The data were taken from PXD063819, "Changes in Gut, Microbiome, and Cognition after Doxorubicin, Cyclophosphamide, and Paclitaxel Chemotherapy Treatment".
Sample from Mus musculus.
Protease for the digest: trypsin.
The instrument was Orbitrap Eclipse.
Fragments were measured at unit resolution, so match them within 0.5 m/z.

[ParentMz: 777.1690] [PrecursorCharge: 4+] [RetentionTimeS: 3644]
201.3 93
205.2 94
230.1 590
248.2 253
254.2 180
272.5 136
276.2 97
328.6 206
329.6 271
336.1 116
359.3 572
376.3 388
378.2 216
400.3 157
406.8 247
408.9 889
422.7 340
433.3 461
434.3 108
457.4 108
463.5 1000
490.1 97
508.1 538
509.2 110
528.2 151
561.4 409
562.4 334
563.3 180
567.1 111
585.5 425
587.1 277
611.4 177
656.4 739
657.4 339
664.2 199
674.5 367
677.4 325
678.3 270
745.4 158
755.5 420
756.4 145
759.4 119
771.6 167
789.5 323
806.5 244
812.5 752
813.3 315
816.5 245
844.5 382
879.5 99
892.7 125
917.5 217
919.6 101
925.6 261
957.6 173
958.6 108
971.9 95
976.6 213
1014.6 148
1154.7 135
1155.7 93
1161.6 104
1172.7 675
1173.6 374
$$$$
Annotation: y1 = 376.3; y2 = 463.5; y3 = 562.4; y4 = 677.4; y5 = 806.5; y6 = 919.6; y7 = 976.6; y9 = 1172.7; y9++ = 587.1; b2 = 400.3; b3 = 457.4; b5 = 585.5; b6 = 656.4; b7 = 755.5; b8 = 812.5; b9 = 925.6; b12 = 1154.7; b15++ = 745.4; y5-NH3 = 789.5; b6 13C = 657.4; b7 13C = 756.4; b8 13C = 813.3; y9 13C = 1173.6
Peptide: [+229.1629]-VAGAGAVGLGGDYDGVTMLPVGLEDVSK[+229.1629] - confident
PTMs: a TMT 6/10/11-plex tag on the N-terminus and a TMT 6/10/11-plex tag on K28
Elemental formula: C131[13C]8H227N31[15N]2O44S
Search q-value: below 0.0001
Protein match: Dipeptidase 1 (Dpep1, P31428)
Taxon: Mus musculus
Measured neutral mass: 3104.647 Da
Residues whose order the peaks leave open: V1-A2, A4-G5, G10-D12, Y13-G15, V16-L19, P20-V21